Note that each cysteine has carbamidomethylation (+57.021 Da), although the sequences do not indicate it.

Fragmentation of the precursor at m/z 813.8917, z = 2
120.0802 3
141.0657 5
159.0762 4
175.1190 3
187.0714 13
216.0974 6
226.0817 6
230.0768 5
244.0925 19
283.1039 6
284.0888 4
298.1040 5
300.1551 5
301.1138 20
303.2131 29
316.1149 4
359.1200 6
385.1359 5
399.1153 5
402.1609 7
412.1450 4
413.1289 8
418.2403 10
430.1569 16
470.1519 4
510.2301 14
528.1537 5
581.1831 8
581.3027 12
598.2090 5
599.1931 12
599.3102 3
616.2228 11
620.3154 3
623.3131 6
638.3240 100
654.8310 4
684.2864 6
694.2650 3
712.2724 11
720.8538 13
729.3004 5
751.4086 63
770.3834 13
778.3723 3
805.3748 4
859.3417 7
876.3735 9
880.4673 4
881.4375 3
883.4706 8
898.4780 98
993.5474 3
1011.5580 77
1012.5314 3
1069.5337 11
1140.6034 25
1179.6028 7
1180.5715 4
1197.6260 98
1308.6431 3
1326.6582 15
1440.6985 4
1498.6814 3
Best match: ADNEGELFIGYDRK (confidence 99%)
Calculated monoisotopic mass: 1625.7686 Da; Intensity explained: 88%; Protein match: Catalase-peroxidase (katG, A0A8S8ZXI8); Residues: 635-648; Species: Sordaria macrospora; Measured neutral mass: 1625.769 Da; Stretches of unproven order: R13-K14
What each peak is:
120.0802 3 F immonium
141.0657 5 n/a
159.0762 4 a2
175.1190 3 n/a
187.0714 13 b2
216.0974 6 int(NE-28)
226.0817 6 int(NE-18)
230.0768 5 int(DN)
244.0925 19 int(NE)
283.1039 6 b3-18
284.0888 4 b3-17
298.1040 5 int(EGE-18)
300.1551 5 int(GEL)
301.1138 20 b3
303.2131 29 y2
316.1149 4 int(EGE)
359.1200 6 int(DNE)
385.1359 5 n/a
399.1153 5 n/a
402.1609 7 a4
412.1450 4 b4-18
413.1289 8 b4-17
418.2403 10 y3
430.1569 16 b4
470.1519 4 b5-17
510.2301 14 n/a
528.1537 5 n/a
581.1831 8 n/a
581.3027 12 y4
598.2090 5 b6-18
599.1931 12 b6-17
599.3102 3 y10^2+
616.2228 11 b6
620.3154 3 y5-18
623.3131 6 n/a
638.3240 100 y5
654.8310 4 y11-18^2+
684.2864 6 n/a
694.2650 3 n/a
712.2724 11 b7-17
720.8538 13 y12^2+
729.3004 5 b7
751.4086 63 y6
770.3834 13 n/a
778.3723 3 y13^2+
805.3748 4 precursor-17^2+
859.3417 7 b8-17
876.3735 9 b8
880.4673 4 y7-18
881.4375 3 n/a
883.4706 8 n/a
898.4780 98 y7
993.5474 3 y8-18
1011.5580 77 y8
1012.5314 3 n/a
1069.5337 11 n/a
1140.6034 25 y9
1179.6028 7 y10-18
1180.5715 4 n/a
1197.6260 98 y10
1308.6431 3 n/a
1326.6582 15 y11
1440.6985 4 y12
1498.6814 3 n/a

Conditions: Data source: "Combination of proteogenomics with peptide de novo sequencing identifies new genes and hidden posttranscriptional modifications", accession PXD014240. Sample source (organism): Sordaria macrospora. Peptides were produced with trypsin as the protease.